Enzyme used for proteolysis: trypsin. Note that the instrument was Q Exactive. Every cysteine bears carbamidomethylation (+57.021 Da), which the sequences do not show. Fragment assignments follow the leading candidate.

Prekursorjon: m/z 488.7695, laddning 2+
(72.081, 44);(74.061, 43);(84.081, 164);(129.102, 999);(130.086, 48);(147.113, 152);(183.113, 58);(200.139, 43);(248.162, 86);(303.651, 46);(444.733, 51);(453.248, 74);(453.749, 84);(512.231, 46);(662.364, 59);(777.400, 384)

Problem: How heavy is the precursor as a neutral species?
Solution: 975.524 Da, obtained as 2 × (m/z − 1.00728).

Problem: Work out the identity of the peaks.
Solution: 72.08 imm(V); 74.06 imm(T); 84.08 imm(K-17); 129.10 y1-18; 130.09 y1-17; 147.11 y1; 183.11 b2-17; 200.14 b2; 248.16 y2; 444.73 y8-17(2+); 453.25 y8(2+); 453.75 y8(2+) M+1; 512.23 b5-17; 662.36 y6; 777.40 y7

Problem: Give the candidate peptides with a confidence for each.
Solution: AKDDVTVTK
Confidence: 0.99

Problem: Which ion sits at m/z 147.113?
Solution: Peak m/z 147.113 -> y1: the last residue (K), charge 1+.